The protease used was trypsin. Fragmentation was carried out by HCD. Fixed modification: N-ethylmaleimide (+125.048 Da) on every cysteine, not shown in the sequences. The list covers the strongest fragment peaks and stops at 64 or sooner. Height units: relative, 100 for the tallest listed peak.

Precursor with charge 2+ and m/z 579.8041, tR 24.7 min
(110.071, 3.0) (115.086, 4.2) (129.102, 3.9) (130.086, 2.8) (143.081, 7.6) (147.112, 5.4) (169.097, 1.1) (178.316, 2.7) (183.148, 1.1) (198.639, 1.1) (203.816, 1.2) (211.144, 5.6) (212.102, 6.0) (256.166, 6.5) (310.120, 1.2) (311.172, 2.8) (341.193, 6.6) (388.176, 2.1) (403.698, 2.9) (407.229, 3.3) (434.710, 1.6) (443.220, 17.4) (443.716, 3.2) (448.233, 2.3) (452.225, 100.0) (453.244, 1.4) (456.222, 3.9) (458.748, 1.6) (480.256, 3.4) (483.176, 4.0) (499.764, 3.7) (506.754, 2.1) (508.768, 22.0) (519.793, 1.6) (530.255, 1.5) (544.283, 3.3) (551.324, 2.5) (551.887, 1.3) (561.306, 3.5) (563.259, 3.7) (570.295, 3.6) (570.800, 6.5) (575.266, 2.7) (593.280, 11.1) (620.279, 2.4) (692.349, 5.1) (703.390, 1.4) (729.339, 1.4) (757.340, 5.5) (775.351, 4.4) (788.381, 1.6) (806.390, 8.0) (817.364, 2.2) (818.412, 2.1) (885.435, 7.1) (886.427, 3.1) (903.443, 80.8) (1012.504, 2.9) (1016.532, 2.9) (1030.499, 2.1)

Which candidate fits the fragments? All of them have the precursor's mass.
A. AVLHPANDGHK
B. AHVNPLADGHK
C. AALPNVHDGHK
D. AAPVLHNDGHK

Option C. The matched b and y ions number 8 for A, 8 for B, 18 for C and 11 for D.

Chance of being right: 0.99
Fragment assignments: 110.071 [imm H] | 115.086 [a2] | 129.102 [y1-H2O] | 130.086 [y1-NH3] | 143.081 [b2] | 147.112 [y1] | 183.148 [int LP-CO] | 211.144 [int LP] | 212.102 [int PN] | 256.166 [b3] | 311.172 [int PNV] | 341.193 [y3] | 403.698 [y7^2] | 443.220 [y8-H2O^2] | 443.716 [y8-NH3^2] | 448.233 [int PNVH] | 452.225 [y8^2] | 456.222 [y4] | 499.764 [y9-H2O^2] | 506.754 [b10^2] | 508.768 [y9^2] | 544.283 [y10^2] | 563.259 [int PNVHD] | 570.800 [parent-H2O^2] | 575.266 [y5-H2O] | 593.280 [y5] | 620.279 [int PNVHDG] | 692.349 [y6] | 703.390 [b7] | 788.381 [y7-H2O] | 806.390 [y7] | 818.412 [b8] | 885.435 [y8-H2O] | 886.427 [y8-NH3] | 903.443 [y8] | 1012.504 [b10] | 1016.532 [y9]